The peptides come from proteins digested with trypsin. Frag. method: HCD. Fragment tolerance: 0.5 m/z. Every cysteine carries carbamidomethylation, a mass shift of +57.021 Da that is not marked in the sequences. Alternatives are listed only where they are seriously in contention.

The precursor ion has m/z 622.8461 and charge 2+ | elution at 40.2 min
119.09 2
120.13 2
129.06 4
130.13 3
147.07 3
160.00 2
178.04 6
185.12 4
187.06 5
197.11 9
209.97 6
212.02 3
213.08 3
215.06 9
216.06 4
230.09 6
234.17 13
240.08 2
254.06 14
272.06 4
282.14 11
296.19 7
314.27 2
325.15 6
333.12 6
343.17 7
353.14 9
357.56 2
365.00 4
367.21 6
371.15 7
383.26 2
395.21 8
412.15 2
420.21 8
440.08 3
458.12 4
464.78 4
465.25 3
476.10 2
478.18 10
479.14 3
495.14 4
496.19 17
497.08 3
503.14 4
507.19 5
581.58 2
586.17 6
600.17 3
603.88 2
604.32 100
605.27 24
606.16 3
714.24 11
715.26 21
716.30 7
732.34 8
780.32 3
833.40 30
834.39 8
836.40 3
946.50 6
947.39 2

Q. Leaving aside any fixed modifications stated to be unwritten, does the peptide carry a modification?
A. No, none.

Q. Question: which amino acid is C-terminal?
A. Residue: lysine (K).

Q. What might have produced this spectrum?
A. QAVLTQPSSVSK
Estimated probability: 99%

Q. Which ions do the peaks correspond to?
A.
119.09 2 ?
120.13 2 ?
129.06 4 y1-18
130.13 3 ?
147.07 3 y1
160.00 2 ?
178.04 6 ?
185.12 4 ?
187.06 5 ?
197.11 9 ?
209.97 6 ?
212.02 3 ?
213.08 3 ?
215.06 9 ?
216.06 4 ?
230.09 6 ?
234.17 13 y2
240.08 2 ?
254.06 14 ?
272.06 4 ?
282.14 11 b3-17
296.19 7 ?
314.27 2 ?
325.15 6 ?
333.12 6 y3
343.17 7 ?
353.14 9 ?
357.56 2 ?
365.00 4 ?
367.21 6 ?
371.15 7 ?
383.26 2 ?
395.21 8 b4-17
412.15 2 b4
420.21 8 y4
440.08 3 ?
458.12 4 ?
464.78 4 ?
465.25 3 ?
476.10 2 ?
478.18 10 ?
479.14 3 ?
495.14 4 ?
496.19 17 b5-17
497.08 3 b5-17 13C
503.14 4 ?
507.19 5 y5
581.58 2 ?
586.17 6 ?
600.17 3 ?
603.88 2 ?
604.32 100 y6
605.27 24 y6 13C
606.16 3 ?
714.24 11 ?
715.26 21 y7-17
716.30 7 y7-17 13C
732.34 8 y7
780.32 3 ?
833.40 30 y8
834.39 8 y8 13C
836.40 3 ?
946.50 6 y9
947.39 2 y9 13C

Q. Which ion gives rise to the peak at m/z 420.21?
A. Assignment for m/z 420.21: y4, i.e. the last 4 residues (SVSK), charge 1+.

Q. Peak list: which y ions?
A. y1, y2, y3, y4, y5, y6, y7, y8 and y9.